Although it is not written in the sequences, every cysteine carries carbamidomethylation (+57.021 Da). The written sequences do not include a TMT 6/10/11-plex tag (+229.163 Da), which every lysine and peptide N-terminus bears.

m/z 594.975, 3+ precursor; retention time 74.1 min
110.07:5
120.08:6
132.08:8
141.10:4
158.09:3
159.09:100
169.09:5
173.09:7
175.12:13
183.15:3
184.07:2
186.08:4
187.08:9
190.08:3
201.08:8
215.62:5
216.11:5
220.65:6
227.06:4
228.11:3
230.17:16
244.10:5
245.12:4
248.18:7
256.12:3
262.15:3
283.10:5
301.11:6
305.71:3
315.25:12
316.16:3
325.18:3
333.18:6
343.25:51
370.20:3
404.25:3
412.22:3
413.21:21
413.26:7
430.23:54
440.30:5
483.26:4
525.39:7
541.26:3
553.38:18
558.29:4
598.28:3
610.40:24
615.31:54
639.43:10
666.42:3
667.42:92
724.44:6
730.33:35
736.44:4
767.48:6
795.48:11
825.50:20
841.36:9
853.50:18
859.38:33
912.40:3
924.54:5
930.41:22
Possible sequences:
1) LPLGGWAEDGQPASR [0.99]
Modified residues: only the fixed ones; Theoretical neutral mass: 1781.9263 Da; Matched intensity: 86%; Bonds covered: 14 of 14; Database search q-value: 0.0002; Taxon: Mus musculus; Order not fixed by the main ion series: none
Fragment annotation: 159.09 imm(W), 667.42 b5, 615.31 y6, 430.23 y4, 343.25 b1, 730.33 y7, 859.38 y8, 610.40 b4, 930.41 y9, 413.21 y4-17, 825.50 a6, 553.38 b3, 853.50 b6, 230.17 intact tag, 175.12 y1, 315.25 a1, 639.43 a5, 841.36 y8-18, 201.08 internal AE, 173.09 internal AE-28, 525.39 a3, 301.11 internal DGQ, 333.18 y3, 440.30 b2, 215.62 y4^2, 169.09 internal PA, 924.54 b7, 216.11 internal GW-28, 244.10 internal GW, 245.12 y2-17, 558.29 y5, 141.10 internal PA-28, 186.08 internal GQ, 262.15 y2, 256.12 internal PAS, 158.09 y1-17, 325.18 internal PLGG, 598.28 y6-17, 912.40 y9-18, 541.26 y5-17, 316.16 y3-17, 412.22 y4-18

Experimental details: The sample analysed here came from Mus musculus. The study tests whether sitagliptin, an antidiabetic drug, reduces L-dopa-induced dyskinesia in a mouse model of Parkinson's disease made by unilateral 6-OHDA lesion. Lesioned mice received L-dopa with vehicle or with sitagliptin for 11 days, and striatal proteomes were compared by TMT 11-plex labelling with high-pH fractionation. Conditions of this sample: run type: fraction series; material: striatum; mixed conditions: vehicle + L-dopa and sitagliptin + L-dopa; fraction: fraction 05. The digestion used trypsin. Run on Orbitrap Exploris 240, fragmented with HCD.